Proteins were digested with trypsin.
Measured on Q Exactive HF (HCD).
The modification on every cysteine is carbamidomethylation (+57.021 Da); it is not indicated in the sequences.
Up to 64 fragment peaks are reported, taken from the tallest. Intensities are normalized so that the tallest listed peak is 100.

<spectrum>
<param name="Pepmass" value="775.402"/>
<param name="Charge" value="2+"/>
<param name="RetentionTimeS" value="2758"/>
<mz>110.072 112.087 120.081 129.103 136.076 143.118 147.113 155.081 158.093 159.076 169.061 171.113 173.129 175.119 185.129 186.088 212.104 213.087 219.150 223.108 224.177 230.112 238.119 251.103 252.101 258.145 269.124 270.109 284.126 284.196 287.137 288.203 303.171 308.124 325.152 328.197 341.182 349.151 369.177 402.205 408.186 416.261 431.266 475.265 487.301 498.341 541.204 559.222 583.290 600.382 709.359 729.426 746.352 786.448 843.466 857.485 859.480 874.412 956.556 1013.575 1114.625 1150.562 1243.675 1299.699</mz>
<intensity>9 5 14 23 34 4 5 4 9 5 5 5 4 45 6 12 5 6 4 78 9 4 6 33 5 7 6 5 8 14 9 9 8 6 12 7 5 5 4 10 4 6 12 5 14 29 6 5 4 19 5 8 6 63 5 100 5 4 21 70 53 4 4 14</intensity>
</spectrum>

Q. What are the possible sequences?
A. SYGQTGVAGELAQLR
Conf.: firm, 99%

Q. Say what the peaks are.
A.
112.087  imm R-NH3
136.076  imm Y
143.118  VA-CO internal
158.093  y1-NH3
159.076  TG internal
171.113  VA internal
175.119  y1
185.129  LA internal
186.088  GQ internal
212.104  QT-H2O internal
223.108  a2
230.112  QT internal
251.103  b2
258.145  TGV internal
269.124  GQT-H2O internal
287.137  GQT internal
288.203  y2
308.124  b3
349.151  YGQ internal
416.261  y3
487.301  y4
600.382  y5
729.426  y6
746.352  b8-H2O
786.448  y7
857.485  y8
956.556  y9
1013.575  y10
1114.625  y11
1299.699  y13

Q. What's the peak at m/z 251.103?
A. m/z 251.103 is assigned as b2, that is, the first 2 residues (SY), charge 1+.

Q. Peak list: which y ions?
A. y1, y2, y3, y4, y5, y6, y7, y8, y9, y10, y11 and y13.

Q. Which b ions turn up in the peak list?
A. b2 and b3.